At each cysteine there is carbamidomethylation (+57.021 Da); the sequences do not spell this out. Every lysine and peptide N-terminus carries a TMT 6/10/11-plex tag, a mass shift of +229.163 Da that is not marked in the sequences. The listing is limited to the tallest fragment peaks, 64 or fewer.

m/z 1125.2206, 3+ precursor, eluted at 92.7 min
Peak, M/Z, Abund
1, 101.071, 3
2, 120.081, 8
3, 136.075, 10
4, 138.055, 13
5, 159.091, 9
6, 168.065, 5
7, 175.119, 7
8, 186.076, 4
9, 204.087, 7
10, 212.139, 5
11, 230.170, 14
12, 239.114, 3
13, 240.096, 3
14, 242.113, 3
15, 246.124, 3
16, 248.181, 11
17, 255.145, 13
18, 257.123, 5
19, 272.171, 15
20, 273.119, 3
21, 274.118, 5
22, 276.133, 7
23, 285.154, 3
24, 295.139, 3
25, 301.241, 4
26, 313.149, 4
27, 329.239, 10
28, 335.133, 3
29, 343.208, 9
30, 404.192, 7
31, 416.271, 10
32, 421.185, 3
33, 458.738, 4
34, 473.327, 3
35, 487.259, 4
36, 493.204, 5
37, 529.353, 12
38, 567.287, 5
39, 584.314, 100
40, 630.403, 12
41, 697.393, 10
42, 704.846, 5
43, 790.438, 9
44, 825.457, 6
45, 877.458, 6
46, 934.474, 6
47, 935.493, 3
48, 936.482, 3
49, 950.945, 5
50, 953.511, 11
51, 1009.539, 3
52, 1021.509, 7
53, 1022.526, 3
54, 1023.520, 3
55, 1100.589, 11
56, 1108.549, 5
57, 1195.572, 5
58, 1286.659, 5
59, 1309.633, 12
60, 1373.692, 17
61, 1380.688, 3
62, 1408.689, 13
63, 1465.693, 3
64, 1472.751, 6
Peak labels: 175.119 -> y1+ +R, 272.171 -> y2+ +P, 343.208 -> y3+ +A, 487.259 -> y5+ +GS, 584.314 -> y6+ +P, 697.393 -> y7+ +I, 825.457 -> y8+ +Q, 953.511 -> y9+ +Q, 1100.589 -> y10+ +F, 1286.659 -> y11+ +W, 1373.692 -> y12+ +S, 1472.751 -> y13+ +V, 329.239 -> b1+ +V, 416.271 -> b2+ +S, 529.353 -> b3+ +I, 630.403 -> b4+ +T, 790.438 -> b5+ +C, 877.458 -> b6+ +S, 934.474 -> b7+ +G, 1021.509 -> b8+ +S, 1108.549 -> b9+ +S, 1195.572 -> b10+ +S, 1309.633 -> b11+ +N, 1408.689 -> b12+ +V, 1465.693 -> b13+ +G, 255.145 -> y2-NH3+, 567.287 -> y6-NH3+, 935.493 -> y9-H2O+, 936.482 -> y9-NH3+, 1023.520 -> y19-H2O++, 301.241 -> a1+, 1380.688 -> a12+, 242.113 -> int PGS, 246.124 -> int SW-CO, 257.123 -> int QQ, 273.119 -> int TGN, 274.118 -> int SW, 276.133 -> int FQ, 313.149 -> int PGSA, 335.133 -> int GNY, 404.192 -> int FQQ, 421.185 -> int SWF, 101.071 -> Imm-Q, 120.081 -> Imm-F, 136.075 -> Imm-Y, 159.091 -> Imm-W, 230.170 -> cleaved tag
Candidate peptides:
* VSITCSGSSSNVGTGNYVSWFQQIPGSAPR isolated at M+1 [90%]
Monoisotopic mass: 3371.6407 Da
Share of listed intensity explained: 84%

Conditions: The sample was taken from Bos taurus. Sample details: strain: Holstein; material: blood plasma. Protein digestion was performed with trypsin. Spectra were acquired on Q Exactive Plus.